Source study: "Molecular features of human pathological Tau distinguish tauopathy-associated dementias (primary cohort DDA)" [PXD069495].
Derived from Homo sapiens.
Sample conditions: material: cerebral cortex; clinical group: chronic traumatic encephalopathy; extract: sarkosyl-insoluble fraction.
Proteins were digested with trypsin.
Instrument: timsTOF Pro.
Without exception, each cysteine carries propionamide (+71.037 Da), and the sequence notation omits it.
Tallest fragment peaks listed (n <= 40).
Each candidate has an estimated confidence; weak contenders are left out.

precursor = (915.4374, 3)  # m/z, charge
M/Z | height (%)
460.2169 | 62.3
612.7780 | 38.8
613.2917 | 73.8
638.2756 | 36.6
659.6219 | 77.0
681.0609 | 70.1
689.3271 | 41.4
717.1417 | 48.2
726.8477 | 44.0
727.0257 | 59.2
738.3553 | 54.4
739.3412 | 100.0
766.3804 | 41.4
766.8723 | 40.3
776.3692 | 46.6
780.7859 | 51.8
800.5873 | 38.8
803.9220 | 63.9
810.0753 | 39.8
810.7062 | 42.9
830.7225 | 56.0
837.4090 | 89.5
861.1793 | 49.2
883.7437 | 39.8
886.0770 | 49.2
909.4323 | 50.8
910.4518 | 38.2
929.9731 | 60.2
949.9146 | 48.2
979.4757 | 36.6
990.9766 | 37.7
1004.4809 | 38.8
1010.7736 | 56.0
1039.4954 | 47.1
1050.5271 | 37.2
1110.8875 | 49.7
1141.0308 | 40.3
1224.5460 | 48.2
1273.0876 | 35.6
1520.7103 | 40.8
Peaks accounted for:
m/z 738.3553: y6
m/z 837.4090: y7 +V
m/z 979.4757: y9 +AA
m/z 1520.7103: y14
m/z 766.3804: b7
m/z 1050.5271: b9 +FH
m/z 1224.5460: b10 +C
m/z 612.7780: b10²⁺
m/z 1039.4954: b19²⁺
m/z 909.4323: parent-H2O³⁺
m/z 613.2917: PTQSQA internal
Assignment: TVHQNSVFHCPTQSQAAVAESFER (prob. 0.90)
Molecular formula: C117H178N36O39S; Theoretical neutral mass: 2743.2773 Da; Mass error: +4.8 ppm; Share of listed intensity explained: 28%; Bonds covered: 7 of 23; Protein's organism: Homo sapiens; Order not shown by the fragments: T1-V7, F8-H9, P11-Q15, E20-R24